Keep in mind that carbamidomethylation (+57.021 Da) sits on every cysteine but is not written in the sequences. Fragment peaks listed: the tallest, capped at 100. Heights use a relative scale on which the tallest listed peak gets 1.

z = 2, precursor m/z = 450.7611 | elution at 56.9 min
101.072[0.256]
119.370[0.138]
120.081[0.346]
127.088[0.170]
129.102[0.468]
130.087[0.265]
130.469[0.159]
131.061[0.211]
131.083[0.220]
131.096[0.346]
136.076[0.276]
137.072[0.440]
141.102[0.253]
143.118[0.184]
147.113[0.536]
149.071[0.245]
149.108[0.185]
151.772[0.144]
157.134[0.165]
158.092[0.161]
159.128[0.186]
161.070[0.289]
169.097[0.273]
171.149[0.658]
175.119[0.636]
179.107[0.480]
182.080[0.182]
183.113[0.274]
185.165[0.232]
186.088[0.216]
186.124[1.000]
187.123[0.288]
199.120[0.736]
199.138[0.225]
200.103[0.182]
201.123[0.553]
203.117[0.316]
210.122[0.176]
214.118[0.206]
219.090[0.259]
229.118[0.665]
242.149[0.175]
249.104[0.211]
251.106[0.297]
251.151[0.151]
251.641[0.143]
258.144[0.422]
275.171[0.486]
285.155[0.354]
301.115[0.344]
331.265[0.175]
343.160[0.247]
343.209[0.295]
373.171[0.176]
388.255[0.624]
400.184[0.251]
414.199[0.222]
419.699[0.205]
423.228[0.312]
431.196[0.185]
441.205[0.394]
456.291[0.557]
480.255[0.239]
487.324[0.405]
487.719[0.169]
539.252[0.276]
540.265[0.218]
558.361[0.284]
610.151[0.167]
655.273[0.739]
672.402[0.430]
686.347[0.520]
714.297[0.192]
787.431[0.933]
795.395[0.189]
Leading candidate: IDNAVLQK - near certain, 99%
Elemental formula: C39H69N11O13
Precursor error: +0.0 ppm
Backbone bonds with an ion: 7 of 7
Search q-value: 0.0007
Neutral mass: 899.508 Da
Order taken from the database: none
What each peak is: 101.072 -> immonium Q; 129.102 -> y1-H2O; 130.087 -> y1-NH3; 147.113 -> y1; 201.123 -> a2; 229.118 -> b2; 258.144 -> y2-NH3; 275.171 -> y2; 285.155 -> int NAV; 301.115 -> int DNA; 343.160 -> b3; 388.255 -> y3; 400.184 -> int DNAV; 414.199 -> b4; 487.324 -> y4; 558.361 -> y5; 672.402 -> y6; 787.431 -> y7

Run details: This sample is of Physcomitrium patens origin. Digestion was done with trypsin. Instrument used: Q Exactive. Fragmentation used: HCD.